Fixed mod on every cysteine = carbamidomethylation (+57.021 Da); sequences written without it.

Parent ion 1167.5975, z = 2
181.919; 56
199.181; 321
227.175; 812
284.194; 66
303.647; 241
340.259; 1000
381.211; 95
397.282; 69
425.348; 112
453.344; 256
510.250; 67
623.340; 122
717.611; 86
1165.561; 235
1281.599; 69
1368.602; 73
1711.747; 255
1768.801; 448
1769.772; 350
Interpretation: LLLIIGPCSSDNEEAVLEYAK [90%]
Cleavages seen: 8 of 20; Residues the ladder does not order: I5-G6, P7-D11, N12-V16, Y19-K21
Peaks accounted for: 340.259 [b3], 227.175 [b2], 199.181 [a2], 453.344 [b4], 1711.747 [y15], 1165.561 [y10], 623.340 [y5], 425.348 [a4], 381.211 [y3], 397.282 [LIIG internal], 510.250 [y4]

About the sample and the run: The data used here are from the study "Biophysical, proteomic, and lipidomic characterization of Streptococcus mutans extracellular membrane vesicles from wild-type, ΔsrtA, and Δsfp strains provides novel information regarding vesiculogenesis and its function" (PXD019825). Source species: Streptococcus mutans serotype C. Recorded for this sample: material: cytoplasmic membrane; medium: Terleckyj defined medium; genotype: sfp deletion. Digestion of the proteins employed trypsin. Instrument used: Q Exactive HF.